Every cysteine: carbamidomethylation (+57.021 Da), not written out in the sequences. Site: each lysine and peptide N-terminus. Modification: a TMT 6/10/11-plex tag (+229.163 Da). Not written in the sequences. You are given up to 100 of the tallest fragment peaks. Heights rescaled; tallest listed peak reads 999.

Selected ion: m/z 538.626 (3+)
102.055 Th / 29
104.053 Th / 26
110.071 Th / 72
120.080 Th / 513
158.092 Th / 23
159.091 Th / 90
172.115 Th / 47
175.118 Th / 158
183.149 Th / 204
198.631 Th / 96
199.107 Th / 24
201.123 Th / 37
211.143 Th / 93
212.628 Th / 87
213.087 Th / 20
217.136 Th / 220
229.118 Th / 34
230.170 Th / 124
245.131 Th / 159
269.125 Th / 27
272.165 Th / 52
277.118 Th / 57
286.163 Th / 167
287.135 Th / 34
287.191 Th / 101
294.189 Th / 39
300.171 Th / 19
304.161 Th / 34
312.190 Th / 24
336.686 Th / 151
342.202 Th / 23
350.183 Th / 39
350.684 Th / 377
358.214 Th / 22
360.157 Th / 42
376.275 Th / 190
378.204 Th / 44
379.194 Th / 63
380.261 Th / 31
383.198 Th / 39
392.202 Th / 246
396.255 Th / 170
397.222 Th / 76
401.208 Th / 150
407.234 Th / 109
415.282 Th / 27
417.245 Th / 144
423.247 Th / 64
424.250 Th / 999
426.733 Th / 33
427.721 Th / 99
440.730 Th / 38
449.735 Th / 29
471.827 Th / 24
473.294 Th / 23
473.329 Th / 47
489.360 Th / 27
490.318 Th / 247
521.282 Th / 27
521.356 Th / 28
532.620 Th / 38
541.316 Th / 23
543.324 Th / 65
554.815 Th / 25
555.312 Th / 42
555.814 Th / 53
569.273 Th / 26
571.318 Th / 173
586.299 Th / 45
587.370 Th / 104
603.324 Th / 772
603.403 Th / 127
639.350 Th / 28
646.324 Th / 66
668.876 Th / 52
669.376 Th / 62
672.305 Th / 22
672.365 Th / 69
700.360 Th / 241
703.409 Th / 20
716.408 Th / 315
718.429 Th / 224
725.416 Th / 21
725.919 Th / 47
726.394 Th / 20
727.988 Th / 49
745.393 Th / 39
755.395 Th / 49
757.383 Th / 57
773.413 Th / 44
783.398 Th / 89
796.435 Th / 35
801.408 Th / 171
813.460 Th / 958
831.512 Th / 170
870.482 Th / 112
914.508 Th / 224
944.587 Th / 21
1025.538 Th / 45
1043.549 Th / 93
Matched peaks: y1 (175.118) | y2 (304.161) | y3 (417.245) | y4 (603.324) | y5 (716.408) | y6 (813.460) | y6++ (407.234) | y7 (914.508) | y8 (1043.549) | b1 (287.191) | b2 (424.250) | b2++ (212.628) | b3 (571.318) | b3++ (286.163) | b4 (700.360) | b4++ (350.684) | b5 (801.408) | b5++ (401.208) | b6++ (449.735) | y1-NH3 (158.092) | y2-NH3 (287.135) | y4-NH3 (586.299) | y6-NH3 (796.435) | y8-H2O (1025.538) | b5-H2O (783.398) | b5-H2O++ (392.202) | b6-H2O++ (440.730) | a2 (396.255) | a3 (543.324) | a4 (672.365) | a5 (773.413) | precursor-H2O+++ (532.620) | int. PI-CO (183.149) | int. TP (199.107) | int. PI (211.143) | int. FE (277.118) | int. IW (300.171) | int. TPI (312.190) | int. PIW (397.222) | int. PIWIE (639.350) | imm E (102.055) | imm H (110.071) | imm F (120.080) | imm W (159.091) | intact tag (230.170)
Leading candidate: GHFETPIWIER
Confidence in the match: 0.99
Next best: none found
Mods: only the fixed ones | Chemical formula: C73[13C]4H113N18[15N]O19 | Theoretical neutral mass: 1612.8565 Da | Intensity explained: 69% | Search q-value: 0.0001 | From protein: Glucosidase II alpha subunit (GANAB, A0ABI8ARR4) | Measured neutral mass: 1612.856 Da

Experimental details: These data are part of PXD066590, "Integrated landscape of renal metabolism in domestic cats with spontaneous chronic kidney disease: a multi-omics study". The sample was prepared from Felis catus. Recorded for this sample: material: kidney medulla. Proteolytic enzyme: trypsin. Acquisition was done on Orbitrap Fusion Lumos.